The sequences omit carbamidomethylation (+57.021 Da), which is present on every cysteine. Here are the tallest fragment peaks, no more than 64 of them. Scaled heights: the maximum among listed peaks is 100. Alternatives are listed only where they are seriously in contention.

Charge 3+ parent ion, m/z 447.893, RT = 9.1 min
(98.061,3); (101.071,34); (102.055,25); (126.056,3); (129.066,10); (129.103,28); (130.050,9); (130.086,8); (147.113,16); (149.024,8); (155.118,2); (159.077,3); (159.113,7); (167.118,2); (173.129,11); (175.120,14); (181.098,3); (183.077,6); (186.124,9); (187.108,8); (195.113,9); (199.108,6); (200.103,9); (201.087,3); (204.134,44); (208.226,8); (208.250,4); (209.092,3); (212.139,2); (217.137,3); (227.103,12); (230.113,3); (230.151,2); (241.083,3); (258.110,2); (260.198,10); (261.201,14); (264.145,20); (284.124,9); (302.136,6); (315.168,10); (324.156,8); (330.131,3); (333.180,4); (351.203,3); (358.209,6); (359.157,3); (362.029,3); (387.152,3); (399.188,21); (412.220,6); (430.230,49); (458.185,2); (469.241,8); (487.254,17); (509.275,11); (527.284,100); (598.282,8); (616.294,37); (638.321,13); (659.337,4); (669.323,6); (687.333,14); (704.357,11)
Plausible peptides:
* KTGAEEAQPPEGK (prob. 99%)
Modified residues: none
Formula: C56H92N16O22
Calculated mass: 1340.6572 Da
Matched intensity: 80%
Backbone bonds with an ion: 10 of 12
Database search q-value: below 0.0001
Species: Felis catus
Measured neutral mass: 1340.657 Da
Residues the ladder does not order: K1-T2, G3-A4
Peak assignments:
(98.061,3) "?"; (101.071,34) "immonium Q"; (102.055,25) "immonium E"; (126.056,3) "?"; (129.066,10) "int GA"; (129.103,28) "y1-H2O"; (130.050,9) "?"; (130.086,8) "y1-NH3"; (147.113,16) "y1"; (149.024,8) "?"; (155.118,2) "?"; (159.077,3) "int TG"; (159.113,7) "?"; (167.118,2) "int PP-CO"; (173.129,11) "?"; (175.120,14) "?"; (181.098,3) "?"; (183.077,6) "int AE-H2O"; (186.124,9) "y2-H2O"; (187.108,8) "y2-NH3"; (195.113,9) "int PP"; (199.108,6) "int PE-CO"; (200.103,9) "int AQ"; (201.087,3) "int AE"; (204.134,44) "y2"; (208.226,8) "?"; (208.250,4) "?"; (209.092,3) "int PE-H2O"; (212.139,2) "b2-H2O"; (217.137,3) "?"; (227.103,12) "int PE"; (230.113,3) "int TGA"; (230.151,2) "b2"; (241.083,3) "?"; (258.110,2) "int GAE"; (260.198,10) "?"; (261.201,14) "?"; (264.145,20) "y5^2"; (284.124,9) "int PEG"; (302.136,6) "?"; (315.168,10) "y3-H2O"; (324.156,8) "int PPE"; (330.131,3) "int AEE"; (333.180,4) "y3"; (351.203,3) "?"; (358.209,6) "b4"; (359.157,3) "int TGAE"; (362.029,3) "?"; (387.152,3) "int GAEE"; (399.188,21) "?"; (412.220,6) "y4-H2O"; (430.230,49) "y4"; (458.185,2) "?"; (469.241,8) "b5-H2O"; (487.254,17) "b5"; (509.275,11) "y5-H2O"; (527.284,100) "y5"; (598.282,8) "b12^2"; (616.294,37) "b6"; (638.321,13) "y6-NH3"; (659.337,4) "a7"; (669.323,6) "b7-H2O"; (687.333,14) "b7"; (704.357,11) "?"

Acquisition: The sample derives from Felis catus. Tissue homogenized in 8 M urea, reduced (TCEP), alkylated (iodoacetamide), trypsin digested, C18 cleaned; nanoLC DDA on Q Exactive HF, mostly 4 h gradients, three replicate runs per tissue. The protease here was trypsin. Mass spectrometer Q Exactive HF, fragmentation HCD.